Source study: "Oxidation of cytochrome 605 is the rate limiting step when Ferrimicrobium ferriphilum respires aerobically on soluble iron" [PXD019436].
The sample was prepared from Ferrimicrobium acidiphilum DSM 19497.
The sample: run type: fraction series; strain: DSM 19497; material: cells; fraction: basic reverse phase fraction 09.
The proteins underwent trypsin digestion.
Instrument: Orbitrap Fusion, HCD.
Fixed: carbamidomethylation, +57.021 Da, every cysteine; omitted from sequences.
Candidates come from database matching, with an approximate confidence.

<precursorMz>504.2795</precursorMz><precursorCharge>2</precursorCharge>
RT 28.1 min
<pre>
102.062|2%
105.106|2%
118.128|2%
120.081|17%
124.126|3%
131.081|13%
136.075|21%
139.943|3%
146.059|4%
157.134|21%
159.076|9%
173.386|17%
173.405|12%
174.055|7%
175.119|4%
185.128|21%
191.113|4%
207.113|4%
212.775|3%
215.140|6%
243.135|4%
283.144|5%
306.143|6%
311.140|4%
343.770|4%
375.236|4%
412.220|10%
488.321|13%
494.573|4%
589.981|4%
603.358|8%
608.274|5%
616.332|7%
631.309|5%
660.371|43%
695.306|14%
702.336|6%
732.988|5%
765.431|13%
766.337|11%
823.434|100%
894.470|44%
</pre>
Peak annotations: 136.075 -> Y immonium | 157.134 -> a2 | 175.119 -> y1 | 185.128 -> b2 | 215.140 -> internal-LT | 375.236 -> y3 | 412.220 -> y7++ | 488.321 -> y4 | 660.371 -> y6 | 823.434 -> y7 | 894.470 -> y8
Rank 1: IAYGDLTVR
How sure: secure
Monoisotopic mass: 1006.5447 Da
Matched intensity: 58%
Protein's organism: Ferrimicrobium acidiphilum
Neutral mass: 1006.544 Da
Order not shown by the fragments: G4-D5, T7-V8